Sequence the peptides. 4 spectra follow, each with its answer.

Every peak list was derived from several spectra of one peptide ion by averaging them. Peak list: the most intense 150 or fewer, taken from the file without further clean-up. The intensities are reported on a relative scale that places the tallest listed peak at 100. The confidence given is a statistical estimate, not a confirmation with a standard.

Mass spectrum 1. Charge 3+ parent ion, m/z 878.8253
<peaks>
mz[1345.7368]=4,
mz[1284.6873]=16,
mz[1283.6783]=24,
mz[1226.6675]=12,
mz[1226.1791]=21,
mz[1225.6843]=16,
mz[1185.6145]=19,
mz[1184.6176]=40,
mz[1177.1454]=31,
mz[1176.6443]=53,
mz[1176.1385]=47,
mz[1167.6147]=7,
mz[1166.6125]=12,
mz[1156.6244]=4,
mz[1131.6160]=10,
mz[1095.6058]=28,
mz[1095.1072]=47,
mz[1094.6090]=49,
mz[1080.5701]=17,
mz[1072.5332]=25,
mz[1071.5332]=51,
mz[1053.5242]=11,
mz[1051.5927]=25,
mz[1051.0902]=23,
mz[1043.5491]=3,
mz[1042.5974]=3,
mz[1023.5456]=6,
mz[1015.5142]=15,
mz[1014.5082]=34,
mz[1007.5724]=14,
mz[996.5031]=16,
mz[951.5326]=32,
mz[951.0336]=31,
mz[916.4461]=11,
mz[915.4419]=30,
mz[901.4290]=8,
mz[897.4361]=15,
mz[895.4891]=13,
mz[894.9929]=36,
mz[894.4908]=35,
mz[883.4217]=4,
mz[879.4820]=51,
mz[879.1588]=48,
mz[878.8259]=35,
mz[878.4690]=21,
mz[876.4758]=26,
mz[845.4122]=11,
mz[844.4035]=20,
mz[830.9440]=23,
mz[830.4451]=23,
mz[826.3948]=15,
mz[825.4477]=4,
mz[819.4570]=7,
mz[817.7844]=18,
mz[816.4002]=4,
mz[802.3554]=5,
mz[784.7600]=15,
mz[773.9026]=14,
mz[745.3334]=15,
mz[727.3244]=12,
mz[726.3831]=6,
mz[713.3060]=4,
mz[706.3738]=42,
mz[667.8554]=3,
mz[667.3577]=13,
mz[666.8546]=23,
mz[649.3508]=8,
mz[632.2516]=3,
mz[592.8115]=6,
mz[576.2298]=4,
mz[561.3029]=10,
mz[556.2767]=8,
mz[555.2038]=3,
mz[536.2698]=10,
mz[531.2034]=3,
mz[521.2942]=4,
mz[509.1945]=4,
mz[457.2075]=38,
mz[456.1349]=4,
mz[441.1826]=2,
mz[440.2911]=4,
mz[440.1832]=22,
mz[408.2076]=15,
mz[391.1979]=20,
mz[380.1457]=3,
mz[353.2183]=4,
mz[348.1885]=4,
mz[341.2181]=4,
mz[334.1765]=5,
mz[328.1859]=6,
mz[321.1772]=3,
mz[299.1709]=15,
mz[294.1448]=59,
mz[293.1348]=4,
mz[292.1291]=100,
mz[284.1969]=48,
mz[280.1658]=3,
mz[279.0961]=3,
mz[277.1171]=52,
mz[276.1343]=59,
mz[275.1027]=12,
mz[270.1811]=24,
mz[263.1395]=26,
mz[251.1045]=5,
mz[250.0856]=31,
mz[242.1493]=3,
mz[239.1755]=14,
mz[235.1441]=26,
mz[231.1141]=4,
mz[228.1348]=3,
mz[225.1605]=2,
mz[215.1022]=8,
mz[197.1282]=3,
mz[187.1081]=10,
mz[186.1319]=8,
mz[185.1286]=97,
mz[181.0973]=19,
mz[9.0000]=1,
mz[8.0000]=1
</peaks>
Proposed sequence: IAVYSSLIKLVDAINQLREGFER (prob. 0.90)
Modified residues: none
Formula: C119H196N32O35
Marked peaks: b2 = 185.13, b2 M+1 = 186.13, b3 = 284.20, AIN internal = 299.17, LVD internal = 328.19, AVY internal = 334.18, y11(2+) = 666.85, y11(2+) M+1 = 667.36, y11(2+) M+2 = 667.86, y13(2+) = 773.90, y14(2+) = 830.45, y14(2+) M+1 = 830.94, parent(3+) = 878.83, parent(3+) M+1 = 879.16, parent(3+) M+2 = 879.48, y15(2+) = 894.49, y15(2+) M+1 = 894.99, y15(2+) M+2 = 895.49, y16(2+) = 951.03, y16(2+) M+1 = 951.53, y17(2+) = 1007.57, y18(2+) = 1051.09, y18(2+) M+1 = 1051.59, y19(2+) = 1094.61, y19(2+) M+1 = 1095.11, y19(2+) M+2 = 1095.61, y20(2+) = 1176.14, y20(2+) M+1 = 1176.64, y20(2+) M+2 = 1177.15, y21(2+) = 1225.68, y21(2+) M+1 = 1226.18, y21(2+) M+2 = 1226.67

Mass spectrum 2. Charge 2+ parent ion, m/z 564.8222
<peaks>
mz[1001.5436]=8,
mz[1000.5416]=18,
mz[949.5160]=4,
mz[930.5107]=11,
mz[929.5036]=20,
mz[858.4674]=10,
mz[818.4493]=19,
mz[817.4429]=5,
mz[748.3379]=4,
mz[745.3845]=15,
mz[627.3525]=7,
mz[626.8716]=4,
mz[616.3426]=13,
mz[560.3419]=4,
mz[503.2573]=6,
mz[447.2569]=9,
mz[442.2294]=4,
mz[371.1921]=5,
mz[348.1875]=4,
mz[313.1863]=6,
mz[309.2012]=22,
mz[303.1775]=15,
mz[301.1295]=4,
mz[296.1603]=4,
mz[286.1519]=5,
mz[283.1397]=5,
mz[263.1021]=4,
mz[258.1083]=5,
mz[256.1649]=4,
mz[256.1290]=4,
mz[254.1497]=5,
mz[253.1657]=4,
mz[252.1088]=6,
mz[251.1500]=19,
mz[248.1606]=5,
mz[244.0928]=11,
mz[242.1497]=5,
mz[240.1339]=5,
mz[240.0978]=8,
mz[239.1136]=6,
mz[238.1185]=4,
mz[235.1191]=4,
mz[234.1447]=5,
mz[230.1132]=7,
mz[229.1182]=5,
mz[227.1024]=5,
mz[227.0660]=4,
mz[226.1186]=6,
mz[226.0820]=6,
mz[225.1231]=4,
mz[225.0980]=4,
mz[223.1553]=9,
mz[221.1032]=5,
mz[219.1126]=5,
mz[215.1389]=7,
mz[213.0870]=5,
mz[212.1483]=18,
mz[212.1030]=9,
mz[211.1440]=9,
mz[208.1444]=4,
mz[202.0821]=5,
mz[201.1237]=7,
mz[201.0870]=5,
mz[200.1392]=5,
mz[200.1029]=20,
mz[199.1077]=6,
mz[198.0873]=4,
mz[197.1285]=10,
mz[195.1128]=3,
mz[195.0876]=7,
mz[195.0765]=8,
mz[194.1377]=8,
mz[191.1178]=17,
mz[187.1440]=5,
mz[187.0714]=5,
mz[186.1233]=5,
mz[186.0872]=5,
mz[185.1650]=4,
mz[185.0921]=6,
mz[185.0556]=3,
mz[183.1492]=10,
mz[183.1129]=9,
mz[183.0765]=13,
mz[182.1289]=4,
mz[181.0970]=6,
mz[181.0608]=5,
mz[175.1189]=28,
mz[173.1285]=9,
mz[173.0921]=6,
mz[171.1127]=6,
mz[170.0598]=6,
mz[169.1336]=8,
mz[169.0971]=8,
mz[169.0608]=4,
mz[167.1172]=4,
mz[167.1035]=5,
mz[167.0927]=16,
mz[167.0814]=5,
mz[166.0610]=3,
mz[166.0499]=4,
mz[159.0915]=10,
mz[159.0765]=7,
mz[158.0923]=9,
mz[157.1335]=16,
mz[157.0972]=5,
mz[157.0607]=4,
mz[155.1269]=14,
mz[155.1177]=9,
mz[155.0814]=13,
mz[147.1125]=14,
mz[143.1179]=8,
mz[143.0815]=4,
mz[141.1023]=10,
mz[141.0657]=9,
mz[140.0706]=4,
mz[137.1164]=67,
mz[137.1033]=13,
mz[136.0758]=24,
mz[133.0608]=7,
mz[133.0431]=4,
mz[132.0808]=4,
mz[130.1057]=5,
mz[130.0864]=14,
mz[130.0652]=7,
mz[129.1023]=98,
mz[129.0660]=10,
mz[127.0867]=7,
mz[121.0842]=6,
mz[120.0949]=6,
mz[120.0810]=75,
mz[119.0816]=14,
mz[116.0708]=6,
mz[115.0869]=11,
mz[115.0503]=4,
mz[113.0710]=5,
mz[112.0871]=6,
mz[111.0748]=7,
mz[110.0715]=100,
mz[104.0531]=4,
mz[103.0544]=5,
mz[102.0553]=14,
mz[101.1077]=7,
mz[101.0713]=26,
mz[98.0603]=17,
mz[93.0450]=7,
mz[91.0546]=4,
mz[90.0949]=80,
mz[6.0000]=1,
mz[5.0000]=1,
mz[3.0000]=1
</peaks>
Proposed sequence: KAALELAEQR (prob. 0.90)
Modified residues: none
Formula: C48H85N15O16
Marked peaks: imm Q = 101.07, a1 = 101.11, imm E = 102.06, imm R-17 = 112.09, y1-17 = 158.09, y1 = 175.12, b2-18 = 182.13, b2-17 = 183.11, b2 = 200.14, b3-18 = 253.17, b3-17 = 254.15, y2-17 = 286.15, y2 = 303.18, y4 = 503.26, y5 = 616.34, y6 = 745.38, y7 = 858.47, y8 = 929.50, y8 M+1 = 930.51, y9 = 1000.54, y9 M+1 = 1001.54

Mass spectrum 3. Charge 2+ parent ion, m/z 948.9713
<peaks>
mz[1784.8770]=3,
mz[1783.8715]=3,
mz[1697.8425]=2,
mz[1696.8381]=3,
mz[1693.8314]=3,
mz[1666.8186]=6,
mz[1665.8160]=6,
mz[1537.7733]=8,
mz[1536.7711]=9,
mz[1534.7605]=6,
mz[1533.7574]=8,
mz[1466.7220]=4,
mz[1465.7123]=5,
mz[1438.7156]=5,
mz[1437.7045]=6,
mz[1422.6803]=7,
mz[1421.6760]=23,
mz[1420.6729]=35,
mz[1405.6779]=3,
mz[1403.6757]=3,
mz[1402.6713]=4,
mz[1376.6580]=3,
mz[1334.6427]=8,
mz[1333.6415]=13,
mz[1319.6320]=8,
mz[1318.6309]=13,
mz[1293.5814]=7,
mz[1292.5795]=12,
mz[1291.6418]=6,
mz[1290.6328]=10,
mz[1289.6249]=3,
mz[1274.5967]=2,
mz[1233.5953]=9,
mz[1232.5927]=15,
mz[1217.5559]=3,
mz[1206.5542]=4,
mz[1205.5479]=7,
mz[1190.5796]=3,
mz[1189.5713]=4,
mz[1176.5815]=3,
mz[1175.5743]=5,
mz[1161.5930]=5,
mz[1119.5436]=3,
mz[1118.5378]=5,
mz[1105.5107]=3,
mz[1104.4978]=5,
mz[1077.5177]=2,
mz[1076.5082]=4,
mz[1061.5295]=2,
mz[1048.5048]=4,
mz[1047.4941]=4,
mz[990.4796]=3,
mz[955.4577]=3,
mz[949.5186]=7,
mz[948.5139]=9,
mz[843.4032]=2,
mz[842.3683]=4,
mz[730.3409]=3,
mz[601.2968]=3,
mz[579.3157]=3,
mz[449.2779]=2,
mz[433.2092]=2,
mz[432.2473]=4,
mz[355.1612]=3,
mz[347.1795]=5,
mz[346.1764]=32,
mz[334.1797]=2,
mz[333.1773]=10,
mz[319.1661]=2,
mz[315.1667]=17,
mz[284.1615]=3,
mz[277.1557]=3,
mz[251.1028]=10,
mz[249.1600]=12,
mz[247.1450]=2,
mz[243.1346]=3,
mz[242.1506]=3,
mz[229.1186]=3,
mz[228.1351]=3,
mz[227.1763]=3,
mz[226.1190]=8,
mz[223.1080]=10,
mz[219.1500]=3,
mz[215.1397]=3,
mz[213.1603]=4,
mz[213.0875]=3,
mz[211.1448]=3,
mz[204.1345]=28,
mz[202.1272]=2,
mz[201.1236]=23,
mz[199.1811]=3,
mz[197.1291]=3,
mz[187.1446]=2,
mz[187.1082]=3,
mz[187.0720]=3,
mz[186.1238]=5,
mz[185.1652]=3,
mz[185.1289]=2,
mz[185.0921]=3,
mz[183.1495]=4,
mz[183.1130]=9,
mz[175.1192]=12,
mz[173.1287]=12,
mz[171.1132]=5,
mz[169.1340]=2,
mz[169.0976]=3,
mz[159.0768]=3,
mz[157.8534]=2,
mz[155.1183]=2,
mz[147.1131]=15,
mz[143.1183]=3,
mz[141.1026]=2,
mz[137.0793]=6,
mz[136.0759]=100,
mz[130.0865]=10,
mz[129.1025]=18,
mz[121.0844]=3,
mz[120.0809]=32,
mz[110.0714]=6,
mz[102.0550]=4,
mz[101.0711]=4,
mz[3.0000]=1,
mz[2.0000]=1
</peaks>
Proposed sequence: ISYISTGGGAFLEFVEGK + a sodium ion in place of a proton (+21.982 Da) (site open) (prob. 0.99)
Marked peaks: imm E = 102.06, imm F = 120.08, imm F M+1 = 121.08, y1-18 = 129.10, y1-17 = 130.09, imm Y = 136.08, imm Y M+1 = 137.08, y1 = 147.11, TG internal = 159.08, a2 = 173.13, b2-18 = 183.11, y2-18 = 186.12, EG internal = 187.07, y2-17 = 187.11, b2 = 201.12, b2 M+1 = 202.13, y2 = 204.13, FV-28 internal = 219.15, SY-28 internal = 223.11, VE internal = 229.12, FV internal = 247.15, YI-28 internal = 249.16, SY internal = 251.10, YI internal = 277.16, y3-18 = 315.17, y3 = 333.18, y3 M+1 = 334.18, b3-18 = 346.18, b3-18 M+1 = 347.18, y4 = 432.25, FVEG internal = 433.21, y5 = 579.32, y6 = 730.34, y9 = 1061.53, y11 = 1175.57, y11 M+1 = 1176.58, y12 = 1232.59, y12 M+1 = 1233.60, a13 = 1290.63, a13 M+1 = 1291.64, b13 = 1318.63, b13 M+1 = 1319.63, y13 = 1333.64, y13 M+1 = 1334.64, y14-18 = 1402.67, y14-18 M+1 = 1403.68, y14 = 1420.67, y14 M+1 = 1421.68, y14 M+2 = 1422.68, a14 = 1437.70, a14 M+1 = 1438.72, b14 = 1465.71, b14 M+1 = 1466.72, y15 = 1533.76, y15 M+1 = 1534.76, y16 = 1696.84, y16 M+1 = 1697.84, y17 = 1783.87, y17 M+1 = 1784.88

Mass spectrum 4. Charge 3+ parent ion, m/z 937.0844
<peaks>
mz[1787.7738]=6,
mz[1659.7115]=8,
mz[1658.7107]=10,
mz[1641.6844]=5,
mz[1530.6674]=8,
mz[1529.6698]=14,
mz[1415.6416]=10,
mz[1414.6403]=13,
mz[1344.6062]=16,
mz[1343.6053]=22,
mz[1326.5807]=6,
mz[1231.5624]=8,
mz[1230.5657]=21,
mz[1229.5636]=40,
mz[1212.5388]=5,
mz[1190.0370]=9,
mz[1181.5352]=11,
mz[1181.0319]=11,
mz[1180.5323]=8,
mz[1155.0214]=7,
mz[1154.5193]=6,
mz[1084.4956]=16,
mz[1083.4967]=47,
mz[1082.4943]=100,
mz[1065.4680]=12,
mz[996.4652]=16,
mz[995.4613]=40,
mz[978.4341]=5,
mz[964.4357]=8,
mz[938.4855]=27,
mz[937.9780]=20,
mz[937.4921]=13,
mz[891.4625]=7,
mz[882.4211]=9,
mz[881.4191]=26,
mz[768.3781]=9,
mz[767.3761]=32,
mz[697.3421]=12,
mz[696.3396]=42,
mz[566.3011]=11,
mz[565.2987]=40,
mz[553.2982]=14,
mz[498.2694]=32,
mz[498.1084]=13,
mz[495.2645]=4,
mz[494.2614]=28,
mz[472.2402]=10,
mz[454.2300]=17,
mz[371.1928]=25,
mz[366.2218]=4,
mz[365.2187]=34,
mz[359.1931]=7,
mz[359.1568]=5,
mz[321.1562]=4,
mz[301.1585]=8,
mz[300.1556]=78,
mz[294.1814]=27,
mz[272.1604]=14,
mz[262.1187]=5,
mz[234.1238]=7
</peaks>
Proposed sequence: KDAIAT(+79.97)VN(+0.98)KQEDAN(+0.98)FSNNAMAEAFK (prob. 0.95)
Modified residues: phosphorylation on T6, deamidation on N8 and deamidation on N14
Formula: C116H182N31O46PS
Marked peaks: y2 = 294.18, DAI internal = 300.16, DAI internal M+1 = 301.16, y3 = 365.22, y3 M+1 = 366.22, DAIA internal = 371.19, y4 = 494.26, y4 M+1 = 495.26, y5 = 565.30, y5 M+1 = 566.30, y6 = 696.34, y6 M+1 = 697.34, y7 = 767.38, y7 M+1 = 768.38, y8 = 881.42, y8 M+1 = 882.42, y9-17 = 978.43, y9 = 995.46, y9 M+1 = 996.47, y19(2+) = 1065.47, y10 = 1082.49, y10 M+1 = 1083.50, y10 M+2 = 1084.50, y11-17 = 1212.54, y11 = 1229.56, y11 M+1 = 1230.57, y11 M+2 = 1231.56, y12-18 = 1326.58, y15-18 = 1641.68

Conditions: Organism of origin: Escherichia coli. The method of fragmentation was HCD.